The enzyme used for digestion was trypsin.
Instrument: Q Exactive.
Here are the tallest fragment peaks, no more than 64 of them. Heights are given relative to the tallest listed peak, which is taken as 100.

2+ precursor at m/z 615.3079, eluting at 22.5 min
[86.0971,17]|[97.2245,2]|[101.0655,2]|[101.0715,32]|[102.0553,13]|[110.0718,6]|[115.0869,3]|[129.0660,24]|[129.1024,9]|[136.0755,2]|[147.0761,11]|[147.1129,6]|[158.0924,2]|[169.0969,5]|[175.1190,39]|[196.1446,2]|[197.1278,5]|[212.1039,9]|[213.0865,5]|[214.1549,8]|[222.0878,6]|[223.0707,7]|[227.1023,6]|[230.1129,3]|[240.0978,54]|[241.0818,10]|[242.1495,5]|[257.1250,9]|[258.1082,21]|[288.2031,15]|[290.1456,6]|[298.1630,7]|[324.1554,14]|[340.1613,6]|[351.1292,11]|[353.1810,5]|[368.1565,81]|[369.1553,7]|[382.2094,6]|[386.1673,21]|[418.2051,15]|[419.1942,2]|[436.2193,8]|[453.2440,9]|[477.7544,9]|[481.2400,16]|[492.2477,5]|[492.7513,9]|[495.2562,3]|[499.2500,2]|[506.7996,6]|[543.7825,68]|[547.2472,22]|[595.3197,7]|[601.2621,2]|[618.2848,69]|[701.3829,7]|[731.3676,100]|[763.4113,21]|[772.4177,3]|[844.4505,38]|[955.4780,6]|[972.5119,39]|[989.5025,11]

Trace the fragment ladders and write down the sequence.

A precursor at m/z 615.3079 with charge 2+ means a neutral mass of 1228.601 Da.

y series (read from the C-terminus; start 19.018, water plus a proton):
y1 175.1190: +156.1012 = R
y2 290.1456: +115.0266 = D
y3 418.2051: +128.0595 = Q
y4 547.2472: +129.0421 = E
y5 618.2848: +71.0376 = A
y6 731.3676: +113.0828 = L/I
y7 844.4505: +113.0829 = L/I
y8 972.5119: +128.0614 = Q
From the final y ion to the full peptide (MH+): 257.10 = tentatively A + W, or C(+57.02) + P, or E + Q, order unknown

b fragments, read from the N-terminus, starting with one proton (1.007):
b2 258.1082: +257.1009 = tentatively A + W, or C(+57.02) + P, or E + Q, order unknown
b3 386.1673: +128.0591 = Q
b4 499.2500: +113.0827 = L/I

These singly charged ions give only part of the sequence: {257.1009}QLLAEQDR. Leu and Ile weigh the same, so both are written L.

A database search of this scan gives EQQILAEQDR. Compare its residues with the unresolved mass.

EQ accounts for the 257.1009 gap (calc. 257.101).
The whole peptide comes to 1228.605 Da, against 1228.601 measured.

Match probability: 0.99
Assignments: 86.10 is immonium L/I, 101.07 is immonium Q, 102.06 is a1, 158.09 is y1-NH3, 175.12 is y1, 214.15 is QI-CO internal, 230.11 is a2, 240.10 is b2-H2O, 241.08 is b2-NH3, 242.15 is QI internal, 257.13 is QQ internal, 258.11 is b2, 290.15 is y2, 368.16 is b3-H2O, 386.17 is b3, 418.21 is y3, 477.75 is y8-H2O²⁺, 481.24 is b4-H2O, 499.25 is b4, 547.25 is y4, 601.26 is y5-NH3, 618.28 is y5, 731.37 is y6, 844.45 is y7, 955.48 is y8-NH3, 972.51 is y8